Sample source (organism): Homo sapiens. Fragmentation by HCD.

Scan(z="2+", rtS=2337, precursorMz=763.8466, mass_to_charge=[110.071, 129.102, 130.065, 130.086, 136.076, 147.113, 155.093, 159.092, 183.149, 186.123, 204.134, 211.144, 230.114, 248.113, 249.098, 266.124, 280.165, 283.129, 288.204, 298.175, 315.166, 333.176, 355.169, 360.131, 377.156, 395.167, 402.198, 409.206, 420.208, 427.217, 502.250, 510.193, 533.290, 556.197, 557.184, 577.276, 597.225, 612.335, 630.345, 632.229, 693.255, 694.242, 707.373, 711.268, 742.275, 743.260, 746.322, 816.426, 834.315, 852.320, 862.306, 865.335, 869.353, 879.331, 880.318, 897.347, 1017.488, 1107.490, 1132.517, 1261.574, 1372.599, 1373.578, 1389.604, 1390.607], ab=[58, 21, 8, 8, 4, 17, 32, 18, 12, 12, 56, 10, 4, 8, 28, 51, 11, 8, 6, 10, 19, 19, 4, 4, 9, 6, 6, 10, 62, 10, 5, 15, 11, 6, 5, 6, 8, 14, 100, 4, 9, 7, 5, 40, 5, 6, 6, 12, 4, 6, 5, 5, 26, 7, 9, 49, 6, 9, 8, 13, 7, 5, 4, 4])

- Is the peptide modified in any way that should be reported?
  No, there is none to report.

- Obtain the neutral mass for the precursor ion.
  Subtract 1.00728 from the m/z and multiply the result by 2: 1525.679 Da.

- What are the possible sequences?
  HQEDSNWPLSEGK 0.99

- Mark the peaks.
  Imm-H at 110.071, y1-18 at 129.102, y1-17 at 130.086, y1 at 147.113, Imm-W at 159.092, int. PL-28 at 183.149, y2-18 at 186.123, y2 at 204.134, int. PL at 211.144, b2-18 at 248.113, b2-17 at 249.098, b2 at 266.124, int. PLS-18 at 280.165, int. PLS at 298.175, y3-18 at 315.166, y3 at 333.176, b3-18 at 377.156, b3 at 395.167, y4-18 at 402.198, y4 at 420.208, int. PLSE at 427.217, b4 at 510.193, y5 at 533.290, b5 at 597.225, y6-18 at 612.335, y6 at 630.345, b6-18 at 693.255, b6-17 at 694.242, b6 at 711.268, y7 at 816.426, a7 at 869.353, b7-18 at 879.331, b7-17 at 880.318, b7 at 897.347, b9 at 1107.490, y10 at 1132.517, y11 at 1261.574, y12-17 at 1372.599

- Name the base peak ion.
  What appears at m/z 630.345 is y6, namely the last 6 residues (PLSEGK), charge 1+.